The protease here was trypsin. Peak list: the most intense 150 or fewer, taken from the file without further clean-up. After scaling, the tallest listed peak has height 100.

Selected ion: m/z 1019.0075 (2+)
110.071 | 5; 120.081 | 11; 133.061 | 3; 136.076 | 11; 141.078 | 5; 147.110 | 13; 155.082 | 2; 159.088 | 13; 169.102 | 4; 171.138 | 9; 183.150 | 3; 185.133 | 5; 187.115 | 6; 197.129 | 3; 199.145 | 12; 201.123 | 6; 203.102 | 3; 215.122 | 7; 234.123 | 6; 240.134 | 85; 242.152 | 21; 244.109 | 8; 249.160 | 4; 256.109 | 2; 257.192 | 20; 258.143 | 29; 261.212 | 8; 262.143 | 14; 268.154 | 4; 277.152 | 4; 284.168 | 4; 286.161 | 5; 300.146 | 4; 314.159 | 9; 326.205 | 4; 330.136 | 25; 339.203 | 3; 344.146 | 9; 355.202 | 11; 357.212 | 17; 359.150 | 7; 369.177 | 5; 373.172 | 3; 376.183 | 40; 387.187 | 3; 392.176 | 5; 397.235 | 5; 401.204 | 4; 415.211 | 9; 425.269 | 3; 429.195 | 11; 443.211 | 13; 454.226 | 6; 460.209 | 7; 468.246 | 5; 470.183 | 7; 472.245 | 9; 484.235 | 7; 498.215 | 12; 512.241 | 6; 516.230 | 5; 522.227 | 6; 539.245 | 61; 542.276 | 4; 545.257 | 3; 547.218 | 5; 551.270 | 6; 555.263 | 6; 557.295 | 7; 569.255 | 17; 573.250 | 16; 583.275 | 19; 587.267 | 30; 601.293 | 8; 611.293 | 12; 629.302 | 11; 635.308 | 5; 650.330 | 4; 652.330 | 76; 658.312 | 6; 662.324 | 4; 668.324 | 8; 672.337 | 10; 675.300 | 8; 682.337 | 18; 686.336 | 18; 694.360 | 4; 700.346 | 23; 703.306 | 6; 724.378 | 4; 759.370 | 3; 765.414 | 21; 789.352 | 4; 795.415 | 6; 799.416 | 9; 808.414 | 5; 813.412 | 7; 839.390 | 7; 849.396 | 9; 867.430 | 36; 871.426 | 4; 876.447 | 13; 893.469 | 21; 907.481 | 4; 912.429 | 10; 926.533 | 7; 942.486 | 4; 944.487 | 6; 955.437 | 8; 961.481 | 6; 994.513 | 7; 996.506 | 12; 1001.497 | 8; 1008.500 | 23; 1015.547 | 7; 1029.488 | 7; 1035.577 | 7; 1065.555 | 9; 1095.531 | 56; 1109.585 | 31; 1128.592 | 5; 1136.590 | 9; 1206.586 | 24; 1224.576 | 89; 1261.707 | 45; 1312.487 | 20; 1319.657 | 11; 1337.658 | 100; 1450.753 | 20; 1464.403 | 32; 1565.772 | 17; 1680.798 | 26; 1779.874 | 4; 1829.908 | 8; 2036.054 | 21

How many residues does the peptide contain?
Residues: 18.

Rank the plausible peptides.
ASVVDDIIESN[+0.9840]QILYNDK
ID confidence: firm, 99%

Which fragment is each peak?
262.143  y2
376.183  y3
539.245  y4
652.330  y5
765.414  y6
893.469  y7
1008.500  y8
1095.531  y9
1224.576  y10
1337.658  y11
1450.753  y12
1565.772  y13
1680.798  y14
1779.874  y15
258.143  b3
357.212  b4
472.245  b5
587.267  b6
700.346  b7
942.486  b9
635.308  y5-NH3
876.447  y7-NH3
1319.657  y11-H2O
240.134  b3-H2O
339.203  b4-H2O
454.226  b5-H2O
569.255  b6-H2O
682.337  b7-H2O
199.145  VV internal
242.152  QI internal
249.160  LY-CO internal
277.152  LY internal
344.146  DDI internal
401.204  SVVD internal
429.195  VVDD internal
443.211  VDDI internal
136.076  Y immonium

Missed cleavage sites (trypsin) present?
No missed sites.

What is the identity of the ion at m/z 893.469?
m/z 893.469, ion y7, the last 7 residues (QILYNDK), charge 1+.